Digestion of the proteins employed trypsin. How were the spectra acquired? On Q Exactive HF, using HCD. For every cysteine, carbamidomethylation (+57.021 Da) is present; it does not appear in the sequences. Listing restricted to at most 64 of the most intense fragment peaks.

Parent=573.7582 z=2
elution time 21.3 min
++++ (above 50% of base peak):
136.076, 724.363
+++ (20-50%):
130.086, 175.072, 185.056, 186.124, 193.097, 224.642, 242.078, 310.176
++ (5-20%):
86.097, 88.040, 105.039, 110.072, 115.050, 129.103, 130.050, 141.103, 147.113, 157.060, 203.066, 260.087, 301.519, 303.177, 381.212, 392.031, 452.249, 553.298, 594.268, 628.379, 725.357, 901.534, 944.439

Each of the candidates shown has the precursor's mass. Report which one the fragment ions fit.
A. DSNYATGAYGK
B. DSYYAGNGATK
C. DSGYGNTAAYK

C, peptide DSGYGNTAAYK. Tally of matched b and y ions: 3 for A, 3 for B and 9 for C.

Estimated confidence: 0.99
Fragment annotation:
  88.040 a1
  129.103 y1-H2O
  130.086 y1-NH3
  136.076 immonium Y
  147.113 y1
  175.072 a2
  185.056 b2-H2O
  203.066 b2
  242.078 b3-H2O
  260.087 b3
  310.176 y2
  381.212 y3
  452.249 y4
  553.298 y5
  724.363 y7
  944.439 y9